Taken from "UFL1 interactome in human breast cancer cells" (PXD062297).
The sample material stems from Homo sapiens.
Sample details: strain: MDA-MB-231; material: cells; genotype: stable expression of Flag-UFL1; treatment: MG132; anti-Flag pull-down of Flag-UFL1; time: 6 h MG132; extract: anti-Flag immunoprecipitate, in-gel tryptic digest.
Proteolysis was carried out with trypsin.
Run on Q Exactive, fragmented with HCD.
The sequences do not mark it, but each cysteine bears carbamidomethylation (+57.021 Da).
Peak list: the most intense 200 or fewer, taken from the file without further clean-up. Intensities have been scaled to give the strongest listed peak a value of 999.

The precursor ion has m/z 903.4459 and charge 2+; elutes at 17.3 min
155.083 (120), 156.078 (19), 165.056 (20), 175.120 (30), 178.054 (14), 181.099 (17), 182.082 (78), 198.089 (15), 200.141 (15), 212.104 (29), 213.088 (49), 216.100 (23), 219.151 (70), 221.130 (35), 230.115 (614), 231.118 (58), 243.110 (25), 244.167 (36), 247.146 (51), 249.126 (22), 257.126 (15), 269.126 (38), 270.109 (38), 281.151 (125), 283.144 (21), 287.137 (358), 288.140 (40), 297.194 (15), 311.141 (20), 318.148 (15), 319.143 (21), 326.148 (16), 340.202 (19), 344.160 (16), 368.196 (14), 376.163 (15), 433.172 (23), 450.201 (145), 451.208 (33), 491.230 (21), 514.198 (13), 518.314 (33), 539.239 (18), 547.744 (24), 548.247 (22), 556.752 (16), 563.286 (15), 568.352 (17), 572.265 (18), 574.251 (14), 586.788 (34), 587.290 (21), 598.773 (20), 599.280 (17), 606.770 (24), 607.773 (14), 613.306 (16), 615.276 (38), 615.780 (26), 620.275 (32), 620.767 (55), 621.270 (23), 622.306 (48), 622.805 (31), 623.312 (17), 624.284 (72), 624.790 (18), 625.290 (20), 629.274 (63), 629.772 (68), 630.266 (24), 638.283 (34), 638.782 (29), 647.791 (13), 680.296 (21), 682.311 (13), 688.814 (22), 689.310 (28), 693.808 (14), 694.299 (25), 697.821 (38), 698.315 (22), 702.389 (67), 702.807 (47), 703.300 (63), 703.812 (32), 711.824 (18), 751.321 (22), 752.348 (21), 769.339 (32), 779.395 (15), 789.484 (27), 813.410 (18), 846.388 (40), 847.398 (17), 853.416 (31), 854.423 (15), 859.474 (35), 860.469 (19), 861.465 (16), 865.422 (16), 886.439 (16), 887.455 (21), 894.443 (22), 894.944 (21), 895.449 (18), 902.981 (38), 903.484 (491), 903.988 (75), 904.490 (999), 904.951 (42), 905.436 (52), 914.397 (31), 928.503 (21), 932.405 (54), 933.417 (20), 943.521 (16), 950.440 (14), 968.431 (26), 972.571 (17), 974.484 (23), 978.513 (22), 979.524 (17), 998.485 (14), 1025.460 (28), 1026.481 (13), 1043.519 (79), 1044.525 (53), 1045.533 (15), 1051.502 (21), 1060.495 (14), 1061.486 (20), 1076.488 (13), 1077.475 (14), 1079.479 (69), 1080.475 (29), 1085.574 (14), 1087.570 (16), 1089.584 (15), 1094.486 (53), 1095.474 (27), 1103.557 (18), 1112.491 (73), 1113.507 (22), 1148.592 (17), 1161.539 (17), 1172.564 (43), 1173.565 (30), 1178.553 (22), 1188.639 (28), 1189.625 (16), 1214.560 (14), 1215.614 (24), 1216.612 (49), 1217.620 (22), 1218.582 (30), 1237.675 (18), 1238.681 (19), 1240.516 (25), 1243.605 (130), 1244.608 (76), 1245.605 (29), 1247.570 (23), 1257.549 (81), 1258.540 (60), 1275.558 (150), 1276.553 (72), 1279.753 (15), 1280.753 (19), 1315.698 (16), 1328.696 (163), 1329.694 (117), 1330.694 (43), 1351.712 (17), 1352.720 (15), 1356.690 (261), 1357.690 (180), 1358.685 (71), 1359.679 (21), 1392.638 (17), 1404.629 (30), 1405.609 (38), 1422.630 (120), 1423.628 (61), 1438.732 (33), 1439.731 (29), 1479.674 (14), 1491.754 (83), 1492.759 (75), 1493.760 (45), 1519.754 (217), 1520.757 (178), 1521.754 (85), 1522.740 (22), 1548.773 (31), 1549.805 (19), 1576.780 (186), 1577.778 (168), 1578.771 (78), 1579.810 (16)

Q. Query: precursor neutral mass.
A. Mass (neutral) 1804.877 Da, computed as (m/z − 1.00728) × 2.

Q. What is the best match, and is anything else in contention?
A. TFLRPSPEDEAIYGPN
How sure: almost certain, 99%

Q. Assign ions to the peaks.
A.
* 155.083 = GP internal
* 212.104 = y2-H2O
* 213.088 = y2-NH3
* 221.130 = a2
* 230.115 = y2
* 231.118 = y2 13C
* 249.126 = b2
* 269.126 = y3-H2O
* 270.109 = y3-NH3
* 287.137 = y3
* 288.140 = y3 13C
* 318.148 = YGP internal
* 433.172 = y4-NH3
* 450.201 = y4
* 451.208 = y4 13C
* 518.314 = b4
* 563.286 = y5
* 586.788 = b10 2+
* 587.290 = b10 2+ 13C
* 613.306 = b11-H2O 2+
* 622.306 = b11 2+
* 622.805 = b11 2+ 13C
* 623.312 = b11 2+ 13C2
* 779.395 = y14 2+
* 894.443 = precursor-H2O 2+
* 894.944 = precursor-H2O 2+ 13C
* 895.449 = precursor-H2O 2+ 13C2
* 928.503 = b8
* 1043.519 = b9
* 1044.525 = b9 13C
* 1045.533 = b9 13C2
* 1172.564 = b10
* 1173.565 = b10 13C
* 1215.614 = a11
* 1243.605 = b11
* 1244.608 = b11 13C
* 1245.605 = b11 13C2
* 1328.696 = a12
* 1329.694 = a12 13C
* 1330.694 = a12 13C2
* 1356.690 = b12
* 1357.690 = b12 13C
* 1358.685 = b12 13C2
* 1359.679 = b12 13C3
* 1491.754 = a13
* 1492.759 = a13 13C
* 1493.760 = a13 13C2
* 1519.754 = b13
* 1520.757 = b13 13C
* 1521.754 = b13 13C2
* 1548.773 = a14
* 1576.780 = b14
* 1577.778 = b14 13C
* 1578.771 = b14 13C2

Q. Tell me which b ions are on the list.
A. b2, b4, b8, b9, b10, b11, b12, b13 and b14.

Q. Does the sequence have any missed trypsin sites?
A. Zero missed sites.